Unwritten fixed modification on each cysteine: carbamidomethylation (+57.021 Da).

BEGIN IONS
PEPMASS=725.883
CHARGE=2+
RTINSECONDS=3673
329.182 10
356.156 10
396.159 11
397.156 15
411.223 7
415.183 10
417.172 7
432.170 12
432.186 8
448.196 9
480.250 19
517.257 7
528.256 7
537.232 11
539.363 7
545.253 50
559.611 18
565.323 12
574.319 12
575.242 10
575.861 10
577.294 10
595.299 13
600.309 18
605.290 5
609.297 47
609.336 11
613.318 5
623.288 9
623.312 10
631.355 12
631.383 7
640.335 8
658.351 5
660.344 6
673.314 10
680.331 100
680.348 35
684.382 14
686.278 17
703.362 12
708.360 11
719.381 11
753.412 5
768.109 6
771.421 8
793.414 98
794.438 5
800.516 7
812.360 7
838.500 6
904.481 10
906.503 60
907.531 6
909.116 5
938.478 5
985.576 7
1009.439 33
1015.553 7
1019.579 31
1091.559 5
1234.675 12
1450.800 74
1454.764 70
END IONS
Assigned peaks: 680.331 = y6, 793.414 = y7, 906.503 = y8, 545.253 = b5, 609.297 = y5, 1019.579 = y9, 480.250 = y4, 574.319 = y10(2+), 1234.675 = y11, 432.170 = b4, 565.323 = y10-H2O(2+), 609.336 = y11-NH3(2+), 329.182 = SQL internal, 640.335 = b6-H2O, 771.421 = b7, 517.257 = a5, 753.412 = b7-H2O
Ranking:
#1 SESQLLLAEAAYR (prob. 99%)
Modified residues: none; Monoisotopic mass: 1449.7464 Da; Cleavages seen: 8 of 12; Protein: Starch-binding associating with outer membrane (SAMN05444388_10230, A0A1M5IBU1); Position in protein: 359-371; Species: Flavobacterium johnsoniae; Order not fixed by the main ion series: S1-E2, A10-R13

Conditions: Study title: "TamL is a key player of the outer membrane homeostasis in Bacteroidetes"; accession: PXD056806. Organism of origin: Flavobacterium johnsoniae. Experimental condition: medium: CYE medium. The enzyme used for digestion was trypsin. The measurements were made on timsTOF Pro.